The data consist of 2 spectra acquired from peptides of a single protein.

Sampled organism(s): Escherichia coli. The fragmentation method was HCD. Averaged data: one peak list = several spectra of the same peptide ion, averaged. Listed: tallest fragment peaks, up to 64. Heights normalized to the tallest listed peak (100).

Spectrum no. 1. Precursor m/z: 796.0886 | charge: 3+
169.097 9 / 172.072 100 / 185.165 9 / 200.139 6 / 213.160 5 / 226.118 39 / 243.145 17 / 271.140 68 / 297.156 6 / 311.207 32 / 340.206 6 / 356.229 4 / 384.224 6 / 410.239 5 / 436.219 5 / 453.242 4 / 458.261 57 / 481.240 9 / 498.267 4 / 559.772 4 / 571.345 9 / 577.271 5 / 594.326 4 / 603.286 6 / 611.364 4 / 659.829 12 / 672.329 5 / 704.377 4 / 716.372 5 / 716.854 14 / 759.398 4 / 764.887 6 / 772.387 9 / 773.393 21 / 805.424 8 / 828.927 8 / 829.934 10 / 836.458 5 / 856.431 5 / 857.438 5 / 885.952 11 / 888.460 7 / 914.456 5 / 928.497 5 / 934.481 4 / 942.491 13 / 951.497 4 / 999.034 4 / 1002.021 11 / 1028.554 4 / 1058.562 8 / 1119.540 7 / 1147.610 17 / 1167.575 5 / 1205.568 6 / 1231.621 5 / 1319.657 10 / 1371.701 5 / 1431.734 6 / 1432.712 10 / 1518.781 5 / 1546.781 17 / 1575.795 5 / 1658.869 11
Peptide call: GNVINLSLGFSHPVDHQLPAGIT
Confidence: 0.99
Peak labels:
172.072: b2
271.140: b3
458.261: y5
226.118: internal PAG
243.145: a3
1147.610: y11
1002.021: y19++
169.097: internal PA
481.240: b5-NH3
185.165: internal VI-CO
571.345: y6
1058.562: y20++
888.460: y17++
384.224: b4
836.458: y8
1371.701: y13
1575.795: y15
1518.781: y14
410.239: internal QLPA
577.271: internal PVDHQ
213.160: internal VI
356.229: a4
951.497: y9
498.267: b5
594.326: b6-NH3

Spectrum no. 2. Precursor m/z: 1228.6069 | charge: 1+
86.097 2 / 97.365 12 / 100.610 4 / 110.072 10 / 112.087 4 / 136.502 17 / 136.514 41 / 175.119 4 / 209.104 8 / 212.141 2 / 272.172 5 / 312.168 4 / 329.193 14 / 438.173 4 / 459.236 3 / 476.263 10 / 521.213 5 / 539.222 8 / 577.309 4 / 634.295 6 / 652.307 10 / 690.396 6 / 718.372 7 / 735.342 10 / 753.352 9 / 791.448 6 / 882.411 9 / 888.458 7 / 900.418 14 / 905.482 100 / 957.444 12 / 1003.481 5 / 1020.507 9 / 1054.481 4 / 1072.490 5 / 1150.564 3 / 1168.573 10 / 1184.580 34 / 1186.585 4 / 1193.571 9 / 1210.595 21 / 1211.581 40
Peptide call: HADNTLTFGPR
Confidence: 0.99
Peak labels:
905.482: y8
1211.581: parent-NH3
1210.595: parent-H2O
900.418: b8
329.193: y3
957.444: b9
652.307: b6
110.072: H immonium
735.342: b7-H2O
476.263: y4
753.352: b7
1020.507: y9
882.411: b8-H2O
209.104: b2
539.222: b5
888.458: y8-NH3
791.448: y7
690.396: y6
634.295: b6-H2O
521.213: b5-H2O
272.172: y2
1003.481: y9-NH3
438.173: b4
577.309: y5
112.087: R-NH3 immonium
175.119: y1
86.097: L/I immonium

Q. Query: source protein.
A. Large ribosomal subunit protein uL6 (rplF, P0AG55).

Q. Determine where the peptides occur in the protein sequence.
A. HADNTLTFGPR (45-55), GNVINLSLGFSHPVDHQLPAGIT (100-122).

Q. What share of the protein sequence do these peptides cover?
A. 19% of the sequence (34 out of 177 residues).